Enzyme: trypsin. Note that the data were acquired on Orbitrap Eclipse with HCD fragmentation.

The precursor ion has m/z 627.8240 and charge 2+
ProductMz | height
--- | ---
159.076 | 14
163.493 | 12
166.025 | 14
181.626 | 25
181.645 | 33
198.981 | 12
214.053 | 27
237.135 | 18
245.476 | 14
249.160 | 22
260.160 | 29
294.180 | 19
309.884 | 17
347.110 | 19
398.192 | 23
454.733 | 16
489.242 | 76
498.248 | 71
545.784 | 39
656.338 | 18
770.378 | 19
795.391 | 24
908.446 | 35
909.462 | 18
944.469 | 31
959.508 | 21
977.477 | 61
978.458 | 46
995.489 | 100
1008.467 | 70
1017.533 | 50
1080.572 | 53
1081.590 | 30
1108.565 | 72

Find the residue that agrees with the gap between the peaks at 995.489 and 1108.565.
The spacing of 113.076 matches leucine or isoleucine (L/I), whose residue mass is 113.084.

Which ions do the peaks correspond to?
b9 995.489, b9-H2O++ 489.242, b10 1108.565, b9++ 498.248, b9-H2O 977.477, a10 1080.572, b9-NH3 978.458, b10-H2O++ 545.784, b8 908.446, y2 260.160, b7++ 398.192, y8 959.508, b8++ 454.733, b2 159.076

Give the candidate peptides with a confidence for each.
1. TGHIRDDISIQ - very high, 99%